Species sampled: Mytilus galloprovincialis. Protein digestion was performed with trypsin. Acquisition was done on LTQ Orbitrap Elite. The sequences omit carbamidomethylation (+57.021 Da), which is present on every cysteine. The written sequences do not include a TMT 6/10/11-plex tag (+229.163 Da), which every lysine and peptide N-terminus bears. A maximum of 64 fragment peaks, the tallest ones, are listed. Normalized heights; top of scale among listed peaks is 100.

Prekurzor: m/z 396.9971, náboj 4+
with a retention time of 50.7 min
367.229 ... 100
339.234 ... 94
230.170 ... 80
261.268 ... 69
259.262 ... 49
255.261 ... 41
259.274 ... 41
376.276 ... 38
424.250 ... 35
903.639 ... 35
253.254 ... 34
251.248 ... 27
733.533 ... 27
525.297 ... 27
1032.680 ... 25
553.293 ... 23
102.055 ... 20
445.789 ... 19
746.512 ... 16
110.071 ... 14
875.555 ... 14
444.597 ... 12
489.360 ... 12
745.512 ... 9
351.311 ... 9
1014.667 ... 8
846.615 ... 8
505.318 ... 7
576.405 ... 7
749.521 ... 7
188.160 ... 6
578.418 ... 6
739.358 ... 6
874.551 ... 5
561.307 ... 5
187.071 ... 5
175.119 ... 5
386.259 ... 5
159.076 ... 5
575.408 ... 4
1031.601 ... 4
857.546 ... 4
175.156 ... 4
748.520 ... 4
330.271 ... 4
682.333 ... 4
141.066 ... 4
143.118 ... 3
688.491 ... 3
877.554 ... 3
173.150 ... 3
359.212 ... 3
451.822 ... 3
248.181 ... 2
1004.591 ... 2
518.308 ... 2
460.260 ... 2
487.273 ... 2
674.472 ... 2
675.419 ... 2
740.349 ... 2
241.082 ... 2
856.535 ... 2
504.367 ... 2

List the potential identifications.
HGEEGLKK - near certain, 99%

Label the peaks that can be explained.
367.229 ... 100 b1
339.234 ... 94 a1
230.170 ... 80 cleaved tag
261.268 ... 69 none
259.262 ... 49 none
255.261 ... 41 none
259.274 ... 41 none
376.276 ... 38 y1
424.250 ... 35 b2
903.639 ... 35 y4
253.254 ... 34 none
251.248 ... 27 none
733.533 ... 27 y2
525.297 ... 27 a3
1032.680 ... 25 y5
553.293 ... 23 b3
102.055 ... 20 immonium E
445.789 ... 19 none
746.512 ... 16 none
110.071 ... 14 immonium H
875.555 ... 14 none
444.597 ... 12 none
489.360 ... 12 none
745.512 ... 9 none
351.311 ... 9 none
1014.667 ... 8 y5-18
846.615 ... 8 y3
505.318 ... 7 none
576.405 ... 7 none
749.521 ... 7 none
188.160 ... 6 none
578.418 ... 6 none
739.358 ... 6 b5
874.551 ... 5 none
561.307 ... 5 none
187.071 ... 5 internal GE
175.119 ... 5 none
386.259 ... 5 none
159.076 ... 5 internal GE-28
575.408 ... 4 none
1031.601 ... 4 none
857.546 ... 4 none
175.156 ... 4 none
748.520 ... 4 none
330.271 ... 4 none
682.333 ... 4 b4
141.066 ... 4 none
143.118 ... 3 none
688.491 ... 3 none
877.554 ... 3 none
173.150 ... 3 none
359.212 ... 3 none
451.822 ... 3 none
248.181 ... 2 none
1004.591 ... 2 none
518.308 ... 2 none
460.260 ... 2 none
487.273 ... 2 none
674.472 ... 2 none
675.419 ... 2 none
740.349 ... 2 none
241.082 ... 2 none
856.535 ... 2 none
504.367 ... 2 none

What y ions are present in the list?
y1, y2, y3, y4 and y5.

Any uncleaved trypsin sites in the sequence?
Number missed: 1, directly after K7.

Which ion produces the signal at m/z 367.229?
The signal at m/z 367.229 corresponds to b1, namely the first residue (H), charge 1+.